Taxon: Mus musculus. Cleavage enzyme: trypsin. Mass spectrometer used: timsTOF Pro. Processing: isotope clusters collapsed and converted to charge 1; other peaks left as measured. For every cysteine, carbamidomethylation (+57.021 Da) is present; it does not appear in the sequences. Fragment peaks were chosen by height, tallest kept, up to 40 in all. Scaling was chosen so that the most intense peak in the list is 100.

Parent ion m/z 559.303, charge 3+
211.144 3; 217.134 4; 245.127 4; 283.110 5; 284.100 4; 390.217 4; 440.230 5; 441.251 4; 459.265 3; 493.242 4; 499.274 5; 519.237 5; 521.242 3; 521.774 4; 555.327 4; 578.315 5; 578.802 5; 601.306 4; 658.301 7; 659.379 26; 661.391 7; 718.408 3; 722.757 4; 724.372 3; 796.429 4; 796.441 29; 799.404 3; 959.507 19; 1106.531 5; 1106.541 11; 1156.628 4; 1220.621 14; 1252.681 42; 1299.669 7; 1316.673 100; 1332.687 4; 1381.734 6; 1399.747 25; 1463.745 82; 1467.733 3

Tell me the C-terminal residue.
The residue is arginine (R).

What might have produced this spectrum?
1. LVFPLM[+15.9949]YHSLNGIR, probability 0.99

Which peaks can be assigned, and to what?
int. PL (211.144); int. FP-CO (217.134); int. FP (245.127); y(7)-NH3 2+ (390.217); y(4) (459.265); int. PLM[+15.9949]Y (521.242); y(5)-NH3 (555.327); y(10)-H2O 2+ (601.306); int. PLM[+15.9949]YH (658.301); y(6) (659.379); y(7) (796.441); y(8) (959.507); y(9) (1106.541); y(11)-CH4SO (1252.681); y(11) (1316.673); y(12)-CH4SO (1399.747); y(12) (1463.745)

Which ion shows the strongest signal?
The peak at m/z 1316.673 comes from y(11), that is, the last 11 residues (PLMYHSLNGIR), charge 1+.

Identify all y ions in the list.
y4, y6, y7, y8, y9, y11 and y12.